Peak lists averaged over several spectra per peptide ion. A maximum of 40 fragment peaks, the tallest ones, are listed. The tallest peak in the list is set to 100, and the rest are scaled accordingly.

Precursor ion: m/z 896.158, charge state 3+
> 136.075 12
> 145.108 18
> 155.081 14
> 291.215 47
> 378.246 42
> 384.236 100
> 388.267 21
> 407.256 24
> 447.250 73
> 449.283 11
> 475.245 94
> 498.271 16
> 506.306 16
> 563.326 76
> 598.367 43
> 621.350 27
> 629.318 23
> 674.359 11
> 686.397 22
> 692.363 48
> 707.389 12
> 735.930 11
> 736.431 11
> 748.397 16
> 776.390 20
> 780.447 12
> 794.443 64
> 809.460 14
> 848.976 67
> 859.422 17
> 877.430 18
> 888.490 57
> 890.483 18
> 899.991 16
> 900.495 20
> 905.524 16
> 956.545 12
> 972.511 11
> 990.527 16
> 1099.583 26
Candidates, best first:
1. (itraq4)-LGC(cam)PGFTLPEVK(itraq4)PNPVEGGASK(itraq4) [near certain, 99%]
Molecular formula: C112[13C]9H196N29[15N]3O34S | Share of listed intensity explained: 80% | Stretches of unproven order: L1-C3, P4-G5, P9-E10, P13-N14, P15-V16
Fragment assignments: {"b3": 475.245, "y5": 563.326, "a3": 447.250, "y14²⁺": 848.976, "b12²⁺": 794.443, "y8": 888.490, "y6": 692.363, "y1": 291.215, "PEVK(itraq4) internal": 598.367, "y2": 378.246, "y10": 1099.583, "b5": 629.318, "y11²⁺": 686.397, "b6": 776.390, "b14²⁺+i": 900.495, "intact tag": 145.108, "parent-NH3³⁺": 890.483, "b7": 877.430, "b7-H2O": 859.422, "y4": 506.306, "y15²⁺": 905.524, "a6": 748.397, "b8": 990.527, "b14²⁺": 899.991, "PG internal": 155.081, "PEVK(itraq4)PN internal": 809.460, "y3": 449.283, "y12²⁺+i": 736.431, "y6-H2O": 674.359, "b8-H2O": 972.511, "y12²⁺": 735.930}

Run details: organism=Plasmodium falciparum. Fragmented using HCD.